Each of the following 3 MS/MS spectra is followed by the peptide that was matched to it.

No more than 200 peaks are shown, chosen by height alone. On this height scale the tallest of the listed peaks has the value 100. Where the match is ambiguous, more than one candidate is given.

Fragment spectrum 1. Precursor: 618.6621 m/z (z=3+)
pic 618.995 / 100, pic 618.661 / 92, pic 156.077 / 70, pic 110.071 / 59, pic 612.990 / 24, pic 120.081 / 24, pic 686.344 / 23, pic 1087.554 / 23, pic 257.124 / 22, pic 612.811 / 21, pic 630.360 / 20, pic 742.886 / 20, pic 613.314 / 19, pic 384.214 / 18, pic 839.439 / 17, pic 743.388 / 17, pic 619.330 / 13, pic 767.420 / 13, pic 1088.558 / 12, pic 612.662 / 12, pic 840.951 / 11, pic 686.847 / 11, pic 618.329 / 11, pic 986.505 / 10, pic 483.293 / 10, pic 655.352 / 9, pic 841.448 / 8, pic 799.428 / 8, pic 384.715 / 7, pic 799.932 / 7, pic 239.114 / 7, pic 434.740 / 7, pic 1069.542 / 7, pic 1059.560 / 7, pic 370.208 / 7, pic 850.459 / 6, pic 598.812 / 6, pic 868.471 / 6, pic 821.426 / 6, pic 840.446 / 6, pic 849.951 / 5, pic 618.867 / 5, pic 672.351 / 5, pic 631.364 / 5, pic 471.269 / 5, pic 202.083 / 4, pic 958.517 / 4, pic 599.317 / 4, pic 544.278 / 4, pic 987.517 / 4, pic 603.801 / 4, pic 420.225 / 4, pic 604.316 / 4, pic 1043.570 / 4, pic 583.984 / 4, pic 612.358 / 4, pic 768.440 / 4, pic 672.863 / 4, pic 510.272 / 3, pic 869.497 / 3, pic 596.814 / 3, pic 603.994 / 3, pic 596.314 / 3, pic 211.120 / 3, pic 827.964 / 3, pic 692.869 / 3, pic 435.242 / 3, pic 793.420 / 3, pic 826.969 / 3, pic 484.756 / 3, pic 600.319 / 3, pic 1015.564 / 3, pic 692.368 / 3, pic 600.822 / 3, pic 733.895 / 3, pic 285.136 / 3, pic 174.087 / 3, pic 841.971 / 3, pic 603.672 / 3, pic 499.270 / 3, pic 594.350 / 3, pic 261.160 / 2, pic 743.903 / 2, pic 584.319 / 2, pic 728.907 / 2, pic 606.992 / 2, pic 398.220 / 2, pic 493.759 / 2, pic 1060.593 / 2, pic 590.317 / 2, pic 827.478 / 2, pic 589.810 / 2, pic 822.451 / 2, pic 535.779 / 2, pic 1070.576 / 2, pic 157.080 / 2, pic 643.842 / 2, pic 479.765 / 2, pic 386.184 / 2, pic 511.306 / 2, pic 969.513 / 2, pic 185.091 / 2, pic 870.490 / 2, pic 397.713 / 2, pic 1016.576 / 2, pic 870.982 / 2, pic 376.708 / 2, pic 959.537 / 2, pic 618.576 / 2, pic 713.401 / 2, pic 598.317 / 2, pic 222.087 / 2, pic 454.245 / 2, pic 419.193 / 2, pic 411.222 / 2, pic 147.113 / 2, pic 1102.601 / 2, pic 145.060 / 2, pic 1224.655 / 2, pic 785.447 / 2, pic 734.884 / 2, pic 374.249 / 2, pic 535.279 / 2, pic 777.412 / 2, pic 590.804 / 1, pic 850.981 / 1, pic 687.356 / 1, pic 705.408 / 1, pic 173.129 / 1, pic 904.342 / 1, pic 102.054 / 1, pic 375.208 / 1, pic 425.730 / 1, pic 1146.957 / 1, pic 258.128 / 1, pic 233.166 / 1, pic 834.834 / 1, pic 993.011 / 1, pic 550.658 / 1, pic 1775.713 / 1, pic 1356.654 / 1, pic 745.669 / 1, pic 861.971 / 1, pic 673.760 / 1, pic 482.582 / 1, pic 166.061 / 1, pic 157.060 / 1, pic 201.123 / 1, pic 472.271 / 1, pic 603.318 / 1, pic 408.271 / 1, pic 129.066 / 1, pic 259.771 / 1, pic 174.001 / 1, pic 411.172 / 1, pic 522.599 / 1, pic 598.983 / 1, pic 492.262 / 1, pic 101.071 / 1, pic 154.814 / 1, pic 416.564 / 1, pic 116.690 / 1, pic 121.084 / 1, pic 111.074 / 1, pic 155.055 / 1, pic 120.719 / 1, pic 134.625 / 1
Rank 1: NSLRPSPSFTHFLLTH - 99%
Modifications: none
Formula: C85H128N24O23
Error: +3.3 ppm
Assigned peaks:
- Imm-H, 110.071
- Imm-H M+1, 111.074
- Imm-F, 120.081
- Imm-F M+1, 121.084
- y2++, 129.066
- y1, 156.077
- y1 M+1, 157.080
- int(SL-CO), 173.129
- a2, 174.087
- int(PS), 185.091
- int(SL), 201.123
- b2, 202.083
- int(FL-CO), 233.166
- y2-H2O, 239.114
- y2, 257.124
- y2 M+1, 258.128
- int(FL), 261.160
- int(HF), 285.136
- y3, 370.208
- y6-H2O++, 375.208
- b7++, 376.708
- y6++, 384.214
- y6++ M+1, 384.715
- int(FTH), 386.184
- int(HFL), 398.220
- b8-H2O++, 411.222
- int(SPSF), 419.193
- b8++, 420.225
- y7-H2O++, 425.730
- y7++, 434.740
- y7++ M+1, 435.242
- b4-NH3, 454.245
- b4, 471.269
- b4 M+1, 472.271
- y4, 483.293
- b9-H2O++, 484.756
- b9++, 493.759
- y8-H2O++, 499.270
- int(HFLL), 511.306
- b10-H2O++, 535.279
- b10++, 544.278
- b11-H2O++, 603.801
- y5-H2O, 612.358
- parent-H2O+++, 612.662
- b11++, 612.811
- parent-NH3+++, 612.990
- b11++ M+1, 613.314
- parent+++, 618.661
- parent+++ M+1, 618.995
- parent+++ M+2, 619.330
- y5, 630.360
- y5 M+1, 631.364
- b6, 655.352
- b12++, 686.344
- b12++ M+1, 686.847
- b13++, 742.886
- b13++ M+1, 743.388
- y6, 767.420
- b14++, 799.428
- b14++ M+1, 799.932
- b8-H2O, 821.426
- b8, 839.439
- b8 M+1, 840.446
- b15-H2O++, 840.951
- b15-H2O++ M+1, 841.448
- b15++, 849.951
- y7-H2O, 850.459
- y7, 868.471
- a9, 958.517
- b9, 986.505
- b9 M+1, 987.517
- a10, 1059.560
- b10-H2O, 1069.542
- b10, 1087.554
- b10 M+1, 1088.558

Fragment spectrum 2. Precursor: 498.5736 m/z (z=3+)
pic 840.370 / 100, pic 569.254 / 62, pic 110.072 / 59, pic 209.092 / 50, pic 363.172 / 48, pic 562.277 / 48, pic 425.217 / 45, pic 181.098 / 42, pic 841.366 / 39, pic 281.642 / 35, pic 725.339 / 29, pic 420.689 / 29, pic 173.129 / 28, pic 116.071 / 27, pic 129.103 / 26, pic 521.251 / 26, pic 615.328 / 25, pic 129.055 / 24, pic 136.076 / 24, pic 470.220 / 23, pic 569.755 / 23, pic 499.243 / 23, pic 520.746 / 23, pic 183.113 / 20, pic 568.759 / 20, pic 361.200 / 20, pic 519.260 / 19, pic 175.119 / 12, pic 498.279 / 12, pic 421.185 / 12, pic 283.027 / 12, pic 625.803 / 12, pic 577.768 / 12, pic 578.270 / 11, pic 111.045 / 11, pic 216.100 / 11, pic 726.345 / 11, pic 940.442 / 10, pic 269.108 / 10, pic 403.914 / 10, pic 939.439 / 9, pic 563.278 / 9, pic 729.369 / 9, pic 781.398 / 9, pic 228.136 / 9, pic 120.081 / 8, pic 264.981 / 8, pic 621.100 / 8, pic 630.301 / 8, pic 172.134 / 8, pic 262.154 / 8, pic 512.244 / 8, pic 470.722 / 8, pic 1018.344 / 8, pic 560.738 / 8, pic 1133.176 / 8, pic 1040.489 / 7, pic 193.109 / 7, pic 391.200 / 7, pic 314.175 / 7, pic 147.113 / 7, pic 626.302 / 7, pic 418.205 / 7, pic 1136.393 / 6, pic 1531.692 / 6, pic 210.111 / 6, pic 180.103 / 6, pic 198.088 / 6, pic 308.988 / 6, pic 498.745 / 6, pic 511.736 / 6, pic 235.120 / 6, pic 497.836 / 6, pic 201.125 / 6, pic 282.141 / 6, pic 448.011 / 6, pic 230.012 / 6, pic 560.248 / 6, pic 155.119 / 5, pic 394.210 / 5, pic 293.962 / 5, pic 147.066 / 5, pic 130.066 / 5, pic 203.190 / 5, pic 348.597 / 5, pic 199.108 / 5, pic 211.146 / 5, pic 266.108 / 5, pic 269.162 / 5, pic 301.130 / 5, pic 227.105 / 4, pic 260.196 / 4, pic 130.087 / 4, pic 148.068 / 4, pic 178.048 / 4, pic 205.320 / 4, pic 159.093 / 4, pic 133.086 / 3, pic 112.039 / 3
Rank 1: EPLNTVDYHYSR - 99%
Modifications: none
Formula: C66H96N18O22
Error: +2.9 ppm
Assigned peaks:
- Imm-H, 110.072
- Imm-Y, 136.076
- int(TV-CO), 173.129
- y1, 175.119
- int(TV-H2O), 183.113
- int(NT-H2O), 198.088
- a2, 199.108
- int(TV), 201.125
- b2-H2O, 209.092
- int(PL), 211.146
- int(NT), 216.100
- b2, 227.105
- int(LN), 228.136
- y2, 262.154
- y4++, 281.642
- y4++ M+1, 282.141
- int(YH), 301.130
- y5++, 363.172
- y6++, 420.689
- y3, 425.217
- y7++, 470.220
- y7++ M+1, 470.722
- y8-H2O++, 511.736
- y8++, 520.746
- y8++ M+1, 521.251
- y4, 562.277
- y4 M+1, 563.278
- y9-H2O++, 568.759
- y9-NH3++, 569.254
- y9-NH3++ M+1, 569.755
- y9++, 577.768
- y9++ M+1, 578.270
- y10-NH3++, 625.803
- y10-NH3++ M+1, 626.302
- y5, 725.339
- y5 M+1, 726.345
- y6, 840.370
- y6 M+1, 841.366
- y7, 939.439
- y7 M+1, 940.442
- y8, 1040.489

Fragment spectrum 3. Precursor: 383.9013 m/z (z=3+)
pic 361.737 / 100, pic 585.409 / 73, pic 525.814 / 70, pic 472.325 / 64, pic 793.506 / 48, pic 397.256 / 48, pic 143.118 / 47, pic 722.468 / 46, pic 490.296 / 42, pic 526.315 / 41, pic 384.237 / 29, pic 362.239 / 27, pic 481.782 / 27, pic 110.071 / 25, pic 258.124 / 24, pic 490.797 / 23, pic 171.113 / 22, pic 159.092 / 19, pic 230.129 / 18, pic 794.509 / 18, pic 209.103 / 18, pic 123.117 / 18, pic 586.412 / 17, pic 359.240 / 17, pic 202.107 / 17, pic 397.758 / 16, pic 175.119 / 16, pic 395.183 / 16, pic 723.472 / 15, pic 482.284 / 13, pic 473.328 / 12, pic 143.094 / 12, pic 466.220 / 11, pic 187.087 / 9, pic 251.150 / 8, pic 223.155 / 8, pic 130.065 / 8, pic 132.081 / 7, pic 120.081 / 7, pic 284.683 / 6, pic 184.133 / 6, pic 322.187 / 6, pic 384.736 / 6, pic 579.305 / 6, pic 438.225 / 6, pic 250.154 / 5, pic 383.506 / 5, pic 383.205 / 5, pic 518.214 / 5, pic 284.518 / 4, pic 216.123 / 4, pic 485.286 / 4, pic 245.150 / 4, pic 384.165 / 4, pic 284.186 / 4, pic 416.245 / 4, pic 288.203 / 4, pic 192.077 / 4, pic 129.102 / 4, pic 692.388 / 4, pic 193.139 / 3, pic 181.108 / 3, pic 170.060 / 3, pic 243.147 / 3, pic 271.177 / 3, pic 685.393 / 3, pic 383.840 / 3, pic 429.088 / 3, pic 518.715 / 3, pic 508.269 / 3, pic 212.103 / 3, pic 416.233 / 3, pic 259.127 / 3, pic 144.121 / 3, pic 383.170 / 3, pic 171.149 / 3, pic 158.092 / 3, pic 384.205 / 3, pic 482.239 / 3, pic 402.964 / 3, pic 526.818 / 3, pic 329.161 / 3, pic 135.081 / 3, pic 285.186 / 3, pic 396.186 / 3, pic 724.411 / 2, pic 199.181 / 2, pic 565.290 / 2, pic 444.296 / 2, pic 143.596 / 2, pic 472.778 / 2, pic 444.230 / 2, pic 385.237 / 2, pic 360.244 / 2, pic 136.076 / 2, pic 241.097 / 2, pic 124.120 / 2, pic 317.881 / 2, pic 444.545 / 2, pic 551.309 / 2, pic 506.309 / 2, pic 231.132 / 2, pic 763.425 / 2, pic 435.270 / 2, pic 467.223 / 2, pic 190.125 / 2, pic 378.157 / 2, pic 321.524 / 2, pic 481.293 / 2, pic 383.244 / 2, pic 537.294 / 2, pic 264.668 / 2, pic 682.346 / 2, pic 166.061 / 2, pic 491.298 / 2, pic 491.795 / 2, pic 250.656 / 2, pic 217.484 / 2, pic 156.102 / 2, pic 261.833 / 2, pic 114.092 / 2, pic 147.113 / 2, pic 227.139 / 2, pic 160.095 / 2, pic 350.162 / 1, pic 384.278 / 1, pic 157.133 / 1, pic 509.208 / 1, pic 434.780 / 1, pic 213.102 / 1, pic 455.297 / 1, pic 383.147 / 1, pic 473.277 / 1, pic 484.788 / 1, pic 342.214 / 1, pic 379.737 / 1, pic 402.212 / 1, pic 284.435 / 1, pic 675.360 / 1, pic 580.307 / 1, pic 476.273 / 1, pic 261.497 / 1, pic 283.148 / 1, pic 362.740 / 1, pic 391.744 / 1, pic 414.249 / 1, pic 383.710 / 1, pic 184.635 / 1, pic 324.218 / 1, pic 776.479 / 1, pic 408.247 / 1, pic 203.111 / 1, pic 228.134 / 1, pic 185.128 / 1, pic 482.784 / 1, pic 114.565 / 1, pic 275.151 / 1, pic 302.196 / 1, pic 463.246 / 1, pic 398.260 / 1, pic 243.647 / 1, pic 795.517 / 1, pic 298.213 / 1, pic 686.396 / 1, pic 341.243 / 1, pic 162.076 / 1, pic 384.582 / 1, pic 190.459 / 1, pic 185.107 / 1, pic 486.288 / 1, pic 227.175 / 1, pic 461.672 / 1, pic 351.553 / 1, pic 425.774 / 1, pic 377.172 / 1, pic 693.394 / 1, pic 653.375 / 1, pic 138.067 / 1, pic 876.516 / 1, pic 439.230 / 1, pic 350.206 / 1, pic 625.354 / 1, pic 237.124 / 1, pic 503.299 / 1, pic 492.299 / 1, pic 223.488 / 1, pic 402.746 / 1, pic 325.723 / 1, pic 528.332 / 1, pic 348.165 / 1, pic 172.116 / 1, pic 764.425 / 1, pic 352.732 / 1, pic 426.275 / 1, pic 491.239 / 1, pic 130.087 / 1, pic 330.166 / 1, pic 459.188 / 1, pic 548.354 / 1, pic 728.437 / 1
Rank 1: VAWAHILALR - 99%
Modifications: none
Formula: C55H88N16O11
Error: +0.2 ppm
Assigned peaks:
- Imm-H, 110.071
- a2, 143.118
- a2 M+1, 144.121
- int(LA-CO), 157.133
- y1-NH3, 158.092
- Imm-W, 159.092
- Imm-W M+1, 160.095
- b2, 171.113
- b2 M+1, 172.116
- y1, 175.119
- int(AH-CO), 181.108
- int(LA), 185.128
- int(IL-CO), 199.181
- int(AH), 209.103
- int(HI-CO), 223.155
- int(IL), 227.175
- int(AW-CO), 230.129
- int(AW-CO) M+1, 231.132
- int(HI), 251.150
- int(AW), 258.124
- int(AW) M+1, 259.127
- y2-NH3, 271.177
- b5++, 283.148
- y2, 288.203
- int(ILA), 298.213
- int(AHI), 322.187
- int(AWA), 329.161
- int(AWA) M+1, 330.166
- y3-NH3, 342.214
- y3, 359.240
- y3 M+1, 360.244
- y6++, 361.737
- y6++ M+1, 362.239
- y6++ M+2, 362.740
- int(WAH), 395.183
- int(WAH) M+1, 396.186
- y7++, 397.256
- y7++ M+1, 397.758
- y7++ M+2, 398.260
- int(AHIL), 435.270
- y4-NH3, 455.297
- int(AWAH), 466.220
- int(AWAH) M+1, 467.223
- y4, 472.325
- y4 M+1, 473.328
- y8-NH3++, 481.782
- y8-NH3++ M+1, 482.284
- y8-NH3++ M+2, 482.784
- y8++, 490.296
- y8++ M+1, 490.797
- y8++ M+2, 491.298
- y8++ M+3, 491.795
- int(WAHI), 508.269
- y9++, 525.814
- y9++ M+1, 526.315
- y9++ M+2, 526.818
- a5, 537.294
- b5, 565.290
- y5, 585.409
- y5 M+1, 586.412
- y6, 722.468
- y6 M+1, 723.472
- y7-NH3, 776.479
- y7, 793.506
- y7 M+1, 794.509
- y7 M+2, 795.517

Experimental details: Source species: Homo sapiens. Fragmentation: HCD.